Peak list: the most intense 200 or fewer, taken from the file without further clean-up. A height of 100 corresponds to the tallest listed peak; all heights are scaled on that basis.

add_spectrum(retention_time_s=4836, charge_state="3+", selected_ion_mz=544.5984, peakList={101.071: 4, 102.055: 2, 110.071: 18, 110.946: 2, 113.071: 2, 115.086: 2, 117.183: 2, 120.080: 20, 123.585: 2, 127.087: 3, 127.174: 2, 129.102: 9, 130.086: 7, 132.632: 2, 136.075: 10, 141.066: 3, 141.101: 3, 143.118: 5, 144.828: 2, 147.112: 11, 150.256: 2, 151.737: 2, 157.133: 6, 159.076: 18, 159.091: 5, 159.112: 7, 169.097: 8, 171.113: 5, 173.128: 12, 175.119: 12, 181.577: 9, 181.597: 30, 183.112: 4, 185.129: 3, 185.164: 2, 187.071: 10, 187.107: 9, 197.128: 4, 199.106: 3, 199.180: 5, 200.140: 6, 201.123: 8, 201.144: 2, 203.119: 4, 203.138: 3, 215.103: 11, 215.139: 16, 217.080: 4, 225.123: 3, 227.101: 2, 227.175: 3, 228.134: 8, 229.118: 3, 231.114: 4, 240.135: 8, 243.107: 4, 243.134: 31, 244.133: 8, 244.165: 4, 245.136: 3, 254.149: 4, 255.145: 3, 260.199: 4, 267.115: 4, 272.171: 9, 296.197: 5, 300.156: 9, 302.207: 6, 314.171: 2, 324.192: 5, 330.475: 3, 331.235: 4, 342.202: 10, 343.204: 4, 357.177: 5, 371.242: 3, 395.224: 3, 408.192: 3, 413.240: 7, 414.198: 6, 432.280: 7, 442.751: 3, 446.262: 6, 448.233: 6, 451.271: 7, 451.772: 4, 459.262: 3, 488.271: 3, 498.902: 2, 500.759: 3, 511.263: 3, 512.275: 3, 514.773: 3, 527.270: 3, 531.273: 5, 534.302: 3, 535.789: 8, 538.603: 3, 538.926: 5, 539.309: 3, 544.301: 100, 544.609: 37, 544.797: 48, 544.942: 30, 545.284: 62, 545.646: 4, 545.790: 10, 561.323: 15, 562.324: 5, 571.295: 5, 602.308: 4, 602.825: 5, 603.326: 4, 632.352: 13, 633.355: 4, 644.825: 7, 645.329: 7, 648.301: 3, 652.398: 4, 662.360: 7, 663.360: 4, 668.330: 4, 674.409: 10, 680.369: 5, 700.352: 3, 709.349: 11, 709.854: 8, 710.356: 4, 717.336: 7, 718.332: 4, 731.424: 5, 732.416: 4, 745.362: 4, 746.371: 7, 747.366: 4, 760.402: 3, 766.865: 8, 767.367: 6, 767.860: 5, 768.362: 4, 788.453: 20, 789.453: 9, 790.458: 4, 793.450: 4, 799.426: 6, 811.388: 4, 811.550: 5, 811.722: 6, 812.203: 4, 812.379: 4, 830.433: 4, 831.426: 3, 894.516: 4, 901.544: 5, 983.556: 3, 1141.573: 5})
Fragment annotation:
175.119 → y1 +R
272.171 → y2 +P
371.242 → y3 +V
534.302 → y4 +Y
662.360 → y5 +Q
799.426 → y6 +H
1141.573 → y9 +DNL
571.295 → y9^2
644.825 → y10^2 +F
709.349 → y11^2 +E
766.865 → y12^2 +D
215.103 → b2 +VD
255.145 → y2-NH3
645.329 → y5-NH3
187.107 → a2
538.603 → precursor-H2O^3
538.926 → precursor-NH3^3
101.071 → Q immonium
102.055 → E immonium
110.071 → H immonium
120.080 → F immonium
136.075 → Y immonium
663.360 → y5+i
709.854 → y11^2+i
710.356 → y11^2+2i
767.367 → y12^2+i
Suggested sequence: VDEFDNLHQYVPR 99%
Mods: none; Chemical formula: C73H106N20O23; Error: -0.4 ppm; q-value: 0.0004; Protein's organism: Homo sapiens; Residues the ladder does not order: D5-L7

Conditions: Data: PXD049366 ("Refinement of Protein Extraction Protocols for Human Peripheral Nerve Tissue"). The analysed material came from Homo sapiens. The sample: material: sural nerve tissue, fresh frozen; extract: RIPA buffer then 8 M urea, Bullet Blender; dose: 10000 µg tissue. Digestion: trypsin. The instrument in this experiment was Orbitrap Eclipse; ions were fragmented by HCD.